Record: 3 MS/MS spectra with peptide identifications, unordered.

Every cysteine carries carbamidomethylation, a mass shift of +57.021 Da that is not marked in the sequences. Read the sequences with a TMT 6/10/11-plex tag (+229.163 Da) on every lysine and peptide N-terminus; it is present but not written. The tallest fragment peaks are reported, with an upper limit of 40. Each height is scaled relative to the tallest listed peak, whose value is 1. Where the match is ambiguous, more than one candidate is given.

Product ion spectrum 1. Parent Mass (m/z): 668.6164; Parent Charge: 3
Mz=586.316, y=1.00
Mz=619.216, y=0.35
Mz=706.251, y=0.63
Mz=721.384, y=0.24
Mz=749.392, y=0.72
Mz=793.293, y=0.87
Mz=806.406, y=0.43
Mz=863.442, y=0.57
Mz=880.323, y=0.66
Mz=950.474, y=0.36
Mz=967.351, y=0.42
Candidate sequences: {"NQGGYGGSSSSSSY(ph)GSGR": "90%"}
Observed mass: 2002.827 Da
Marked peaks:
b4 586.316
y5 619.216
y6 706.251
a5 721.384
b5 749.392
y7 793.293
b6 806.406
y8 880.323
y9 967.351

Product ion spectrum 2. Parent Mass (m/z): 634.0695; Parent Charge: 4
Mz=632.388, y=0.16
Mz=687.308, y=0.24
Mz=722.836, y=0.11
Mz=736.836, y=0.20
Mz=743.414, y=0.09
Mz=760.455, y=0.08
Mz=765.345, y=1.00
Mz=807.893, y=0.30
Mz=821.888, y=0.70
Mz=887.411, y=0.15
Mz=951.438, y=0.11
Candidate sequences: {"EDSARVY(ph)ENVGLMQQQK": "90%"}
From protein: Tyrosine-protein phosphatase non-receptor type 11 (PTPN11, Q06124) | Observed mass: 2532.249 Da
Marked peaks:
y3 632.388
b9++ 687.308
b10++ 736.836
y4 760.455
b11++ 765.345
b12++ 821.888
b13++ 887.411
b14++ 951.438

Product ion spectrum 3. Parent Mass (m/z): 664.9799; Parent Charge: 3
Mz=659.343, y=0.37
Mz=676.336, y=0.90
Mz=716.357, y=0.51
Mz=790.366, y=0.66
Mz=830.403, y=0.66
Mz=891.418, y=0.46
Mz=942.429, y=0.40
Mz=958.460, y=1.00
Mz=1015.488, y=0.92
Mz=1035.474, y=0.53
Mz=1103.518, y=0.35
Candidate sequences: {"GSGGGGGGGGQGSTNY(ph)GK": "90%"}
From protein: Isoform 3 of Heterogeneous nuclear ribonucleoprotein A/B (HNRNPAB, Q99729-3) | Observed mass: 1991.918 Da
Marked peaks:
b7 659.343
y3 676.336
b8 716.357
y4 790.366
b10 830.403
y5 891.418
b11 958.460
b12 1015.488
y7 1035.474

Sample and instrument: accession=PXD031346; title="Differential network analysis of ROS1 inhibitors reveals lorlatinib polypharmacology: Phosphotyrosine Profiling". The biological material was derived from Homo sapiens. Cell lysates digested; phosphotyrosine peptides enriched by anti-pY immunoaffinity (PTMScan), TMT 11-plex labelled with DMSO bulk calibrator channel, pooled, IMAC-enriched, spiked with retention-time peptides; LC-MS/MS on Q Exactive. Protease: trypsin. Run on Q Exactive.